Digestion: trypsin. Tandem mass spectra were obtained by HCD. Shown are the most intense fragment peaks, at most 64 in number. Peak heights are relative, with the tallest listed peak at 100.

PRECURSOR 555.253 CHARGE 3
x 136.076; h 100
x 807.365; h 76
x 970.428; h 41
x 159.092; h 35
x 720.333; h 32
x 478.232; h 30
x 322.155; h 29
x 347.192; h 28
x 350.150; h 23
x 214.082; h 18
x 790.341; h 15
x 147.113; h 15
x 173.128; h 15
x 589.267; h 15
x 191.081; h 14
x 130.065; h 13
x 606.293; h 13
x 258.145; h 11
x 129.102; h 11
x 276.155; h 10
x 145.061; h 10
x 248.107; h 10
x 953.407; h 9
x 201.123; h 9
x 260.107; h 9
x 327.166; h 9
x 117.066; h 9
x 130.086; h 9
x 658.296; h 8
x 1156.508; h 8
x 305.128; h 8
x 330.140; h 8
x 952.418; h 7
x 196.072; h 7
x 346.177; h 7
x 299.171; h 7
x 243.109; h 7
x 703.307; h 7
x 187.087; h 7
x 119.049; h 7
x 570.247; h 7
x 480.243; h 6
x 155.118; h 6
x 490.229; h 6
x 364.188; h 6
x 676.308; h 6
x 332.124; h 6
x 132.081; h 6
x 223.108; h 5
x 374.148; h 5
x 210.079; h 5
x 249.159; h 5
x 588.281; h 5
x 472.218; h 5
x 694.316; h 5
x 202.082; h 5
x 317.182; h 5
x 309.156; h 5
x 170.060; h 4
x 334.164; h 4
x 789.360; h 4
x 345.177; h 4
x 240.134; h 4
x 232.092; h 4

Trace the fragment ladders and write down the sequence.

Precursor m/z 555.253 at 3+ works out to 1662.737 Da neutral mass.

For the y series, read from the C-terminus and start from water plus a proton (19.018):
y1 147.113: +128.095 = K
y2 276.155: +129.042 = E
y3 347.192: +71.037 = A
y4 478.232: +131.040 = M
y5 606.293: +128.061 = Q
y6 720.333: +114.040 = N
y7 807.365: +87.032 = S
y8 970.428: +163.063 = Y
y9 1156.508: +186.080 = W
Last y ion to whole peptide (MH+): 507.24 = an unresolved gap

In the b series, reading runs from the N-terminus and begins at a proton (1.007):
b2 145.061: +144.054 = a gap consistent with G + S
b3 232.092: +87.031 = S
b4 345.177: +113.085 = L/I
b6 694.316: +349.139 = a gap consistent with W + Y

From b 345.177, y 1156.508 and the neutral mass: 163.07 = Y

Combined: <gap 144.054>SLYWYSNQMAEK. These steps give only the mass of each gap. I and L are not distinguished.

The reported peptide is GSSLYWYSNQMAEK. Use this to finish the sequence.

144.054 = GS (calculated 144.053)
The peptide's calculated mass is 1662.735 Da.

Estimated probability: 99%
Matched peaks: a2 at 117.066; y1-H2O at 129.102; y1-NH3 at 130.086; Imm-Y at 136.076; b2 at 145.061; y1 at 147.113; Imm-W at 159.092; SL-CO internal at 173.128; SL internal at 201.123; SN internal at 202.082; b3-H2O at 214.082; b3 at 232.092; NQ internal at 243.109; y2-H2O at 258.145; QM internal at 260.107; y2 at 276.155; a4 at 317.182; YW-CO internal at 322.155; b4-H2O at 327.166; SNQ internal at 330.140; MAE internal at 332.124; b4 at 345.177; SLY-H2O internal at 346.177; y3 at 347.192; YW internal at 350.150; SLY internal at 364.188; NQM internal at 374.148; y4 at 478.232; b5-H2O at 490.229; y9-NH3++ at 570.247; y5-H2O at 588.281; y5-NH3 at 589.267; y5 at 606.293; b6-H2O at 676.308; b6 at 694.316; y6-NH3 at 703.307; y6 at 720.333; y7-H2O at 789.360; y7-NH3 at 790.341; y7 at 807.365; y8-H2O at 952.418; y8-NH3 at 953.407; y8 at 970.428; y9 at 1156.508